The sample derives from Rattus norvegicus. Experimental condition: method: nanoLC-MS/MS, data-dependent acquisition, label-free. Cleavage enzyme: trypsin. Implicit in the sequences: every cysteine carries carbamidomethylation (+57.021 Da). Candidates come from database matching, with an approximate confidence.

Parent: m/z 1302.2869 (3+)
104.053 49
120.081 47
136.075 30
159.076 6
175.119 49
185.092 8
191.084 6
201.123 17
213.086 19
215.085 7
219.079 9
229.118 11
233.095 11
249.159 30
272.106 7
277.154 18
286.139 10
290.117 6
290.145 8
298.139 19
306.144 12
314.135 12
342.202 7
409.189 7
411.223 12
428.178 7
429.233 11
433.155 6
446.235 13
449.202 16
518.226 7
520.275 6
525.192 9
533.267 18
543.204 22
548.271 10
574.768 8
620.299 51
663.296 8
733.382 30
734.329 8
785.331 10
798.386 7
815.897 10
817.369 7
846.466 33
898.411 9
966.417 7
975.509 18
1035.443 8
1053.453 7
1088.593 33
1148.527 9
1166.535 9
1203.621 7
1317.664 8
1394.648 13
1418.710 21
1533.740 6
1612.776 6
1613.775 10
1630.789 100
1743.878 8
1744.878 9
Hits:
  YLGDVDATMSILDISMMTGFIPDTNDLELLSSGVDR - almost certain
Molecular formula: C168H270N40O60S3
Calculated mass: 3903.8468 Da
Bond coverage: 24 of 35
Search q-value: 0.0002
Source protein: Complement C3 (C3, P01026)
Precursor neutral mass: 3903.839 Da
Stretches of unproven order: Y1-L2, G3-D4, T8-M9, L12-D13, I14-F20, G33-V34
Marked peaks: 104.053 [immonium M], 120.081 [immonium F], 136.075 [immonium Y], 159.076 [internal TG], 175.119 [y1], 185.092 [internal PD-CO], 191.084 [internal MS-CO], 201.123 [internal SI], 213.086 [internal PD], 215.085 [internal TM-H2O], 219.079 [internal MS], 229.118 [internal LD], 233.095 [internal TM], 249.159 [a2], 272.106 [internal MTG-H2O], 277.154 [b2], 286.139 [internal LGD], 290.117 [internal MTG], 290.145 [y2], 306.144 [internal TGF], 314.135 [internal PDT], 342.202 [internal ILD], 428.178 [internal PDTN], 429.233 [internal SILD], 446.235 [y4], 449.202 [b4], 520.275 [a5], 533.267 [y5], 543.204 [internal PDTND], 548.271 [b5], 620.299 [y6], 663.296 [b6], 733.382 [y7], 734.329 [b7], 815.897 [y15(2+)], 817.369 [b8-H2O], 846.466 [y8], 966.417 [b9], 975.509 [y9], 1035.443 [b10-H2O], 1053.453 [b10], 1088.593 [y10], 1148.527 [b11-H2O], 1166.535 [b11], 1203.621 [y11], 1317.664 [y12], 1394.648 [b13], 1418.710 [y13], 1533.740 [y14], 1612.776 [y15-H2O], 1613.775 [y15-NH3], 1630.789 [y15], 1743.878 [y16], 1744.878 [y16 M+1]